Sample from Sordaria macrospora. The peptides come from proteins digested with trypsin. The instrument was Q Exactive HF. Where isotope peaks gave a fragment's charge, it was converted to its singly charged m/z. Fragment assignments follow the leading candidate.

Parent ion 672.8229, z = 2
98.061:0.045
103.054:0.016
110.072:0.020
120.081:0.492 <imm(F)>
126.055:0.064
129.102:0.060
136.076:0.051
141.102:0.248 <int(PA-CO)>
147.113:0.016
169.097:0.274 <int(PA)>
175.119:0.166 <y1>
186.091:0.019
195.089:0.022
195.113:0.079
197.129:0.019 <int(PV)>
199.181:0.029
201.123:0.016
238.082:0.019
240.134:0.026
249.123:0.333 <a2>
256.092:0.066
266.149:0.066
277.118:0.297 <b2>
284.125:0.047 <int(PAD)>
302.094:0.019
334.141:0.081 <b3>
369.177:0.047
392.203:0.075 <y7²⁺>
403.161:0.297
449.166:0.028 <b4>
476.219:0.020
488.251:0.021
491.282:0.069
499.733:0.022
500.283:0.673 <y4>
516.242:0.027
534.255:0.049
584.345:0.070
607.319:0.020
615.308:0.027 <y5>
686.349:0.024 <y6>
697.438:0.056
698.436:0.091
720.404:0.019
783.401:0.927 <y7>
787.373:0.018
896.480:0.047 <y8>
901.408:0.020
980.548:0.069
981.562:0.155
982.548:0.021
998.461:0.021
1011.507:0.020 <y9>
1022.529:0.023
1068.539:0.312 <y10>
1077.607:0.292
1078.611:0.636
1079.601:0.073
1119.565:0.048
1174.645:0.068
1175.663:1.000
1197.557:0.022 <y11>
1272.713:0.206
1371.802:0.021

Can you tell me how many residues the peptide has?
12 amino acid residues.

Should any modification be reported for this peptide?
Yes. What should be reported: formylation on S4.

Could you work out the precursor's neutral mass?
From (m/z − 1.00728) × 2 we get 1343.631 Da.

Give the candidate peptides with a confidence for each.
FEGS(fo)IPADPVER, 0.90

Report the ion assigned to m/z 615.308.
At m/z 615.308: y5, corresponding to the last 5 residues (DPVER), charge 1+.